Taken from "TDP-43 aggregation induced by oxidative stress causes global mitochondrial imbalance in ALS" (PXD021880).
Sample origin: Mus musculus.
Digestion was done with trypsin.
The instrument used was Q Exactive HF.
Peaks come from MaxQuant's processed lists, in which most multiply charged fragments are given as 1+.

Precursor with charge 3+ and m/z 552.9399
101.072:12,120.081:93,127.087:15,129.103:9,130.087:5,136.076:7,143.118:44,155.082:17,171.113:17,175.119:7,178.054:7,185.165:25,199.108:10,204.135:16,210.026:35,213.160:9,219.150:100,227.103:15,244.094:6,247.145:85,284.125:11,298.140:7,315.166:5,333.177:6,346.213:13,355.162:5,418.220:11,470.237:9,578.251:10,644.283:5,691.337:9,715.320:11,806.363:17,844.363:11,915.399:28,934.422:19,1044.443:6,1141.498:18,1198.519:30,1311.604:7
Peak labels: 204.135 [y2 +GK]; 333.177 [y3 +E]; 470.237 [y4 +H]; 644.283 [y5 +C(pam)]; 715.320 [y6 +A]; 844.363 [y7 +E]; 915.399 [y8 +A]; 1044.443 [y9 +E]; 1141.498 [y10 +P]; 1198.519 [y11 +G]; 1311.604 [y12 +L]; 247.145 [b2 +VF]; 346.213 [b3 +V]; 129.103 [y1-H2O]; 130.087 [y1-NH3]; 315.166 [y3-H2O]; 219.150 [a2]; 127.087 [int GP-CO]; 143.118 [int LG-CO]; 155.082 [int GP]; 171.113 [int LG]; 185.165 [int VL-CO]; 199.108 [int PE-CO]; 213.160 [int VL]; 227.103 [int PE]; 284.125 [int GPE]; 298.140 [int PEA]; 355.162 [int GPEA]; 120.081 [F immonium]
ID: VFVLGPEAEAC(pam)HEGK (confidence 90%)
Intensity explained: 82%; Protein: Splicing factor, arginine/serine-rich 19 (Scaf1, Q5U4C3); Residues: 345-359; Organism: Mus musculus; Precursor neutral mass: 1655.798 Da; Order taken from the database: V1-F2, G14-K15